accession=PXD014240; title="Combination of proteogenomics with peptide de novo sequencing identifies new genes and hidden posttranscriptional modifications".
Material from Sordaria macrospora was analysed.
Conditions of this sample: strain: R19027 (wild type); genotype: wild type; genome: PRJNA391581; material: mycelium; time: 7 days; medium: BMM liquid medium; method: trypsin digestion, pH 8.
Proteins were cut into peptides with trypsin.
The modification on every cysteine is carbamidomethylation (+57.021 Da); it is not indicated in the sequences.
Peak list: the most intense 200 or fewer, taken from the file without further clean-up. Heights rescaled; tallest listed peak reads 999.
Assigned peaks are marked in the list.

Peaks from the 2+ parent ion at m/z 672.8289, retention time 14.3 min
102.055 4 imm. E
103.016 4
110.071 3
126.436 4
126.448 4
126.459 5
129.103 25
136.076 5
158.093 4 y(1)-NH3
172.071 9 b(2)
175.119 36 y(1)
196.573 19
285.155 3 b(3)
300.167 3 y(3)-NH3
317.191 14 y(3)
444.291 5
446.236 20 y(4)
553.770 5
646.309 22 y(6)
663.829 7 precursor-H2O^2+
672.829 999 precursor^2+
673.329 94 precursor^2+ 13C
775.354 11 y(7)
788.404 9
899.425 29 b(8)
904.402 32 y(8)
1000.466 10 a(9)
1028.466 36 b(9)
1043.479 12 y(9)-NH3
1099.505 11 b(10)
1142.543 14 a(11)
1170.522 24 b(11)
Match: GNLREEAEEAAR, 0.99
Mods: none; Elemental formula: C53H89N19O22; Precursor mass error: +0.2 ppm; Bond coverage: 9 of 11; From protein: RRM domain-containing protein (SMACR_07818, A0A8S8ZTG4); Residues: 161-172; Protein's organism: Sordaria macrospora; Neutral mass: 1343.643 Da; Residues whose order the peaks leave open: G1-N2, A7-E8